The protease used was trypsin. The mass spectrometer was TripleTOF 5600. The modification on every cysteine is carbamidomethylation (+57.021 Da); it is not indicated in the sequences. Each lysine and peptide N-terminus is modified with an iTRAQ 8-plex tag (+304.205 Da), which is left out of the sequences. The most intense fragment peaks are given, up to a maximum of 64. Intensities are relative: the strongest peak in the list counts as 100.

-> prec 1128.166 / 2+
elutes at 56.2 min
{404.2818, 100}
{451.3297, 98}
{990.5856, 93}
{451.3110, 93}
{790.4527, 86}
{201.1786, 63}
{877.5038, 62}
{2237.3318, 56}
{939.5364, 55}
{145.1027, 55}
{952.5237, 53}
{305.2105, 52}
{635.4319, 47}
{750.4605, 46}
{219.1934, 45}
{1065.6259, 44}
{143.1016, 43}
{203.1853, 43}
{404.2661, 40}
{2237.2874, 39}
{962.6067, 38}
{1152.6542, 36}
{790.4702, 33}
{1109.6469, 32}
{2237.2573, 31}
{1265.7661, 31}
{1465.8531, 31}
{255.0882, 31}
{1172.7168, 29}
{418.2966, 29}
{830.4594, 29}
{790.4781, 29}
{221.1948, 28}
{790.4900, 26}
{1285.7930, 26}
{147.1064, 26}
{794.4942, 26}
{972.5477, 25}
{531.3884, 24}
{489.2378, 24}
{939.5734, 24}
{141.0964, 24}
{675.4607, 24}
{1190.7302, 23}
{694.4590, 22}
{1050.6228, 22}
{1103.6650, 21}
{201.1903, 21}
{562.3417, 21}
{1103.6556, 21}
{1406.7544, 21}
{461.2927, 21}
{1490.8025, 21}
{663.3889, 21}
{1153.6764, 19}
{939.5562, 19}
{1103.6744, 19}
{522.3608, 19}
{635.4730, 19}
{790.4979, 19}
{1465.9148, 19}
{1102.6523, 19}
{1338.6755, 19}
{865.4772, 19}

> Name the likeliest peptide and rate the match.
#1 VGTLDSLLSLSDDLAK 99%

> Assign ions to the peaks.
* 451.31 = y1+
* 522.36 = y2+
* 635.43 = y3+
* 750.46 = y4+
* 865.48 = y5+
* 952.52 = y6+
* 1065.63 = y7+
* 1152.65 = y8+
* 1465.85 = y11+
* 404.28 = b1+
* 562.34 = b3+
* 790.45 = b5+
* 877.50 = b6+
* 990.59 = b7+
* 1103.67 = b8+
* 972.55 = b7-H2O+
* 305.21 = whole tag

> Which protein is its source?
V-type proton ATPase subunit C (Ahy_B06g084560, A0A444YS81), residues 46 to 61; it is shared, with other genes numbering 1.